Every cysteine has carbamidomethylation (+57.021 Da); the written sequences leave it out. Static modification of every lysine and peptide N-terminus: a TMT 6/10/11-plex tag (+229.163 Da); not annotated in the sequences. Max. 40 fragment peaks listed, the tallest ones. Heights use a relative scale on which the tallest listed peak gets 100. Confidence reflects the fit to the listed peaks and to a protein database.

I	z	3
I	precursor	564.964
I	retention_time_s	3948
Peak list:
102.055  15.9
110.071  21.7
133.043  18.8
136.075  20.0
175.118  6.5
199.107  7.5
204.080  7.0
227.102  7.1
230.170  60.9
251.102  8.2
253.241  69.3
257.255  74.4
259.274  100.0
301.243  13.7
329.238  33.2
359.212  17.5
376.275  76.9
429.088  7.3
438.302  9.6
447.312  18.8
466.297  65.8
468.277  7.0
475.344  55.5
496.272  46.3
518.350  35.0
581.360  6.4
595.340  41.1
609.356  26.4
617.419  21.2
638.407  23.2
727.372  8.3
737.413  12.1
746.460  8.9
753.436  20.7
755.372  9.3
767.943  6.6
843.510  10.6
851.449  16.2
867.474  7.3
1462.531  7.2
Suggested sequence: VHECANDYVK - 99%
Molecular formula: C68[13C]8H119N17[15N]2O22S | Intensity explained: 49% | Cleavages seen: 9 of 9 | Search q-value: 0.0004 | Residues whose order the peaks leave open: none
Peak annotations:
  102.055 imm E
  110.071 imm H
  133.043 imm C(cam)
  136.075 imm Y
  230.170 intact tag
  301.243 a1
  329.238 b1
  376.275 y1
  438.302 a2
  466.297 b2
  475.344 y2
  595.340 b3
  638.407 y3
  727.372 a4
  753.436 y4
  755.372 b4
  867.474 y5

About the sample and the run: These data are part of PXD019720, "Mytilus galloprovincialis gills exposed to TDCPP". Taxon: Mytilus galloprovincialis. The sample: run type: fraction series; material: gills; mixed conditions: control, solvent control (acetone) and TDCPP 10 µg/L at 7 and 28 days; extract: high pH reversed-phase peptide fraction; fraction: fraction 3. For digestion, trypsin was used. The measurements were made on LTQ Orbitrap Elite.